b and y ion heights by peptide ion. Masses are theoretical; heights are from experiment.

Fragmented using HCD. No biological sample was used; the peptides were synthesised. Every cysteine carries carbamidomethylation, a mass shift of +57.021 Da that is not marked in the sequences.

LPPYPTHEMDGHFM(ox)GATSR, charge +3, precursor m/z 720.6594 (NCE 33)
1354.551|8 = y12
1225.509|4 = y11
1094.468|14 = y10
1023.943|4 = y18++
979.441|21 = y9
975.417|71 = y17++
926.891|24 = y16++
845.359|100 = y15++
796.833|12 = y14++
785.361|30 = y7
746.309|26 = y13++
638.293|18 = y6
491.257|20 = y5
490.224|22 = y9++
471.260|11 = b4
461.714|3 = y8++
434.236|4 = y4
363.199|4 = y3
308.197|9 = b3
262.151|3 = y2
246.132|3 = y5++
211.144|46 = b2
175.119|18 = y1

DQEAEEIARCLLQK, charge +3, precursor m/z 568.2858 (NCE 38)
1330.715|2 = y11
1259.678|7 = y10
1130.635|14 = y9
1001.592|16 = y8
888.508|37 = y7
817.471|16 = y6
730.382|35 = y12++
665.861|67 = y11++
661.370|9 = y5
630.342|46 = y10++
565.821|51 = y9++
501.300|25 = y8++
444.758|19 = y7++
388.255|21 = y3
373.135|16 = b3
275.171|39 = y2
244.093|100 = b2
147.113|63 = y1

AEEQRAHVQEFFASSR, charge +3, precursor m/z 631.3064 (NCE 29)
1070.526|17 = y9
971.458|67 = y8
921.454|25 = b8
846.416|58 = y14++
843.400|67 = y7
822.385|67 = b7
781.895|17 = y13++
714.357|67 = y6
685.326|17 = b6
663.315|33 = b11++
614.289|17 = b5
604.296|8 = y10++
589.781|58 = b10++
567.289|58 = y5
525.260|42 = b9++
461.230|50 = b8++
420.220|42 = y4
411.696|100 = b7++
349.183|17 = y3
201.087|25 = b2
175.119|17 = y1

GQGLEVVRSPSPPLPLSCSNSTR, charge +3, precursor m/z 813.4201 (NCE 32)
1512.748|2 = y14
1417.780|16 = b14
1415.695|1 = y13
1328.663|6 = y12
1231.610|21 = y11
1207.643|1 = b12
1134.557|8 = y10
1127.086|39 = y21++
1110.590|35 = b11
1098.576|6 = y20++
1042.034|42 = y19++
1021.473|100 = y9
977.512|26 = y18++
927.978|24 = y17++
926.505|6 = b9
924.420|14 = y8
878.444|12 = y16++
839.473|4 = b8
811.336|35 = y7
800.393|1 = y15++
724.304|9 = y6
709.394|4 = b14++
683.372|1 = b7
664.835|68 = y12++
652.852|9 = b13++
616.309|1 = y11++
604.325|7 = b12++
584.304|2 = b6
567.782|2 = y10++
564.274|6 = y5
511.240|38 = y9++
485.235|2 = b5
477.242|2 = y4
363.199|1 = y3
356.193|3 = b4
276.167|2 = y2
243.109|21 = b3
186.087|18 = b2
175.119|4 = y1

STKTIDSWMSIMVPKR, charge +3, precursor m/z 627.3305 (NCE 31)
961.532|14 = y8
919.452|21 = b8
830.492|71 = y7
782.405|7 = y13++
743.460|21 = y6
733.373|14 = b7
646.341|7 = b6
630.376|100 = y5
499.335|36 = y4
481.270|7 = y8++
415.749|14 = y7++
400.267|57 = y3
372.233|7 = y6++
315.691|7 = y5++
175.119|29 = y1
159.095|29 = b3++

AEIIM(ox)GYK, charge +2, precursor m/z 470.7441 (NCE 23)
869.444|8 = y7
794.375|1 = b7
740.401|100 = y6
627.317|49 = y5
574.291|2 = b5
514.233|18 = y4
435.225|3 = y7++
427.255|2 = b4
370.704|18 = y6++
367.198|7 = y3
314.171|14 = b3
310.176|1 = y2
201.087|62 = b2
147.113|3 = y1

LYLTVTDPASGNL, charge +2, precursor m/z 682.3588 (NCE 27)
1232.616|15 = b12
1118.573|14 = b11
1087.563|7 = y11
974.519|22 = b9
873.431|8 = y9
806.429|37 = b7
774.363|17 = y8
691.403|7 = b6
590.355|14 = b5
558.288|100 = y6
491.286|16 = b4
390.239|22 = b3
390.198|11 = y4
303.166|9 = y3
277.155|97 = b2
246.145|19 = y2
132.102|44 = y1

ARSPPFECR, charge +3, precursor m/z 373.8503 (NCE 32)
708.313|15 = y5
656.352|5 = b6
611.261|45 = y4
464.192|59 = y3
412.230|17 = b4
335.150|54 = y2
315.178|100 = b3
255.145|3 = b5++
228.146|20 = b2
206.619|14 = b4++
175.119|21 = y1
158.092|14 = b3++